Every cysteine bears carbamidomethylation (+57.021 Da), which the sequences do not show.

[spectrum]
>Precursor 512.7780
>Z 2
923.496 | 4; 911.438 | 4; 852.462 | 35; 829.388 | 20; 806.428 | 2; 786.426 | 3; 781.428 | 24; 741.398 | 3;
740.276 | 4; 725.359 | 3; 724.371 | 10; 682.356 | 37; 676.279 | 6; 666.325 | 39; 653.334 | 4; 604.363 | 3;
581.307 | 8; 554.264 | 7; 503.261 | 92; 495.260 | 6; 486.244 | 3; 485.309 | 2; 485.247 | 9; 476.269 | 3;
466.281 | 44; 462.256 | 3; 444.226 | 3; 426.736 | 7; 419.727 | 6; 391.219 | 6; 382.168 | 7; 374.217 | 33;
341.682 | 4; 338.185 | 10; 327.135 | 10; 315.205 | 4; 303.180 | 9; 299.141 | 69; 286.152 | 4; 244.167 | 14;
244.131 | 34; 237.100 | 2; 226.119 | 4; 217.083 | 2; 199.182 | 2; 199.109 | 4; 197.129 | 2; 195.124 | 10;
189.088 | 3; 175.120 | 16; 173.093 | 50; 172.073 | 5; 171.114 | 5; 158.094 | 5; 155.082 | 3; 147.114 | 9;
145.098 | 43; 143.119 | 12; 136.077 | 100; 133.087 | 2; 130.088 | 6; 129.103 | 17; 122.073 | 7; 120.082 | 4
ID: TAAVTDYRK (0.98)
Modifications: none
Calculated mass: 1023.5349 Da
Precursor mass error: +6.4 ppm
Share of listed intensity explained: 51%
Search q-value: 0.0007
Precursor neutral mass: 1023.541 Da
Order not fixed by the main ion series: Y7-R8
Labelled peaks: 129.103 [y1-H2O]; 130.088 [y1-NH3]; 136.077 [imm Y]; 143.119 [int AV-CO]; 145.098 [a2]; 147.114 [y1]; 155.082 [b2-H2O]; 171.114 [int AV]; 173.093 [b2]; 189.088 [int TD-CO]; 217.083 [int TD]; 226.119 [b3-H2O]; 244.131 [b3]; 341.682 [y5 2+]; 391.219 [y6 2+]; 426.736 [y7 2+]; 462.256 [y8 2+]; 466.281 [y3]; 581.307 [y4]; 682.356 [y5]; 781.428 [y6]; 852.462 [y7]; 923.496 [y8]

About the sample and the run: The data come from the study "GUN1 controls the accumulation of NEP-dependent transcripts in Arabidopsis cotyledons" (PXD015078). The biological material was derived from Arabidopsis thaliana. Sample conditions: strain: Col-0; genotype: wild type; material: seedlings (cotyledons); treatment: lincomycin; time: 6 days after sowing; extract: soluble protein fraction. The digestion used trypsin. Spectra were acquired on Q Exactive.